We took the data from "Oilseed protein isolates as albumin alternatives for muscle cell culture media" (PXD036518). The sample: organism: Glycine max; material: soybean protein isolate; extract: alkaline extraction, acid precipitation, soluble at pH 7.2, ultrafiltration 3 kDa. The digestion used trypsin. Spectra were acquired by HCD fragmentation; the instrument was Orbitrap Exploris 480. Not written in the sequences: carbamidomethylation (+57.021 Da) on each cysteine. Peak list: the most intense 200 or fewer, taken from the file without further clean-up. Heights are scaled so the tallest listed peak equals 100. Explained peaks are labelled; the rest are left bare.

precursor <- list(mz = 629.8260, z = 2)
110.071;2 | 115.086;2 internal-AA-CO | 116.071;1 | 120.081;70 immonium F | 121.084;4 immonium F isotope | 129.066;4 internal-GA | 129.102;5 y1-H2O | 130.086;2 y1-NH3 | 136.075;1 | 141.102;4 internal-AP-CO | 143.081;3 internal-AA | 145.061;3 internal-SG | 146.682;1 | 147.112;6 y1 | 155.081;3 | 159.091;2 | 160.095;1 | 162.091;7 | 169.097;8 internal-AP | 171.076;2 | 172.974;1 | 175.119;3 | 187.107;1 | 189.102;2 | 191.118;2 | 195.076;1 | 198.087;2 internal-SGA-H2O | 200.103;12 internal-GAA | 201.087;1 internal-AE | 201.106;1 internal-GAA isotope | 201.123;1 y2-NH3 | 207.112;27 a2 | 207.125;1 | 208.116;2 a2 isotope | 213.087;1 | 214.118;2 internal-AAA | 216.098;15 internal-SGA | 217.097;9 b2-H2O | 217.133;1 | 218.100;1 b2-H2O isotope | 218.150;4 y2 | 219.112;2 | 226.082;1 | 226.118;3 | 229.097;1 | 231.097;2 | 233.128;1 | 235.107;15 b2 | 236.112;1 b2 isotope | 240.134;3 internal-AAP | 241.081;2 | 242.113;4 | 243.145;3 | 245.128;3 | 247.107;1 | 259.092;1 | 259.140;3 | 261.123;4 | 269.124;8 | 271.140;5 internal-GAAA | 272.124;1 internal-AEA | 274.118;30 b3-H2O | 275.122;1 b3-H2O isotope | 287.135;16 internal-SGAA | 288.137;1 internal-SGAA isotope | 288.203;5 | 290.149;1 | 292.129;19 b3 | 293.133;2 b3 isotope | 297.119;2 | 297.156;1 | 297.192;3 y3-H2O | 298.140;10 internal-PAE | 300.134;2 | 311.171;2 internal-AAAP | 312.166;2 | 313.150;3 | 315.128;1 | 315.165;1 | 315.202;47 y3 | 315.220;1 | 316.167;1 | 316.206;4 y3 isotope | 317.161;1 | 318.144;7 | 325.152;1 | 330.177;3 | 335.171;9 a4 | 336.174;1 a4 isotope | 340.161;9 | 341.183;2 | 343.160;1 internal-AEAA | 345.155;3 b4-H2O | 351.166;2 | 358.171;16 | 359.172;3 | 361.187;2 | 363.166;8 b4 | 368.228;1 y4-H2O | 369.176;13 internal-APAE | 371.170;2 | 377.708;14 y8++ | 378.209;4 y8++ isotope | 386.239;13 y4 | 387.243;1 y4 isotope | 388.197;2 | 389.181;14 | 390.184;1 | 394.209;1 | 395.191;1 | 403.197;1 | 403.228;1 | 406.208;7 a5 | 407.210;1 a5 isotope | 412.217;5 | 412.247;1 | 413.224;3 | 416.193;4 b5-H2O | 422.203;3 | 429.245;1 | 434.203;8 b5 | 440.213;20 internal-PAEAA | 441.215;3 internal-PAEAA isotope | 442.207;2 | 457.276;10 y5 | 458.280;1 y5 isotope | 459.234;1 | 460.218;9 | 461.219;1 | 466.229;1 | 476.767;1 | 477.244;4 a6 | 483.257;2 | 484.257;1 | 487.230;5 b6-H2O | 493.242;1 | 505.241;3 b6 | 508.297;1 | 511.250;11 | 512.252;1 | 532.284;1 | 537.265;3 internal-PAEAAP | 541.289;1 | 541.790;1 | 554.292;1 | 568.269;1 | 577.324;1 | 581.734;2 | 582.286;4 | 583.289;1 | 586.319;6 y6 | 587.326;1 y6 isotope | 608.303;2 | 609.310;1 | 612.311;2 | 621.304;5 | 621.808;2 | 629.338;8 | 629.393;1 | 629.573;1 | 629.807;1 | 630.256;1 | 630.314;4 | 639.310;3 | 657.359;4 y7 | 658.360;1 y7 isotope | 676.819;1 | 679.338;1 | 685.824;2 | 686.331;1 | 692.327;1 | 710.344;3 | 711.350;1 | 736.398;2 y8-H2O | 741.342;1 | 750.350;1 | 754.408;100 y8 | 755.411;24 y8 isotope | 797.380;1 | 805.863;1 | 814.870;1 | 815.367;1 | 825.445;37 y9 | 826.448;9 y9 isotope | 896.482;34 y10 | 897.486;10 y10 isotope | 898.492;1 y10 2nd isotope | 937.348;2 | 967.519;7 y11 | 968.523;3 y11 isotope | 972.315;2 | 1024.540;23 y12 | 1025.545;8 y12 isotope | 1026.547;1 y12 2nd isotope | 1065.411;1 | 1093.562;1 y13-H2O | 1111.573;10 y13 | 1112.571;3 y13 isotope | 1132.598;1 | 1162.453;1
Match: FSGAAAPAEAAPAK
Conf.: almost certain
Alternative assignments: none
Intensity explained: 74%
Observed mass: 1257.637 Da
Residues the ladder does not order: none